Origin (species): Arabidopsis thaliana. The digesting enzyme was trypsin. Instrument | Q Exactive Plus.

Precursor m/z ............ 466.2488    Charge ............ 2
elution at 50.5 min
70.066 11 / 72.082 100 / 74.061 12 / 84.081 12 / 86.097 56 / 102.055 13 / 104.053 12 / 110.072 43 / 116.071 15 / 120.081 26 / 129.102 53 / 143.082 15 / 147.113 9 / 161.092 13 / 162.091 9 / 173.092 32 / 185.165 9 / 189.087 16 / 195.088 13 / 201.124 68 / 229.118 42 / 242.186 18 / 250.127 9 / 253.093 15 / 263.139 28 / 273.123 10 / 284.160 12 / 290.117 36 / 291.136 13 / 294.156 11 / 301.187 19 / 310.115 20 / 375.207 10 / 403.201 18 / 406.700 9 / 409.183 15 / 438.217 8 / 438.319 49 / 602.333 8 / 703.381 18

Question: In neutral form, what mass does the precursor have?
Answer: It comes to 930.483 Da, via (m/z − 1.00728) × 2.

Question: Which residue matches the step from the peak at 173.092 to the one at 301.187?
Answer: The gap amounts to 128.095; the matching residue is lysine (K) at residue mass 128.095.

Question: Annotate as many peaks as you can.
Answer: 72.082: immonium V; 201.124: a2; 86.097: immonium L/I; 229.118: b2; 290.117: int(TGM); 173.092: y2; 301.187: y3; 403.201: int(TGMI); 242.186: int(IK); 703.381: y7; 102.055: immonium E; 74.061: immonium T; 284.160: y3-NH3; 84.081: immonium K-NH3; 104.053: immonium M; 70.066: immonium P; 602.333: y6

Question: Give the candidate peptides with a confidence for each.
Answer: {"VETGMIKPG": "98%"}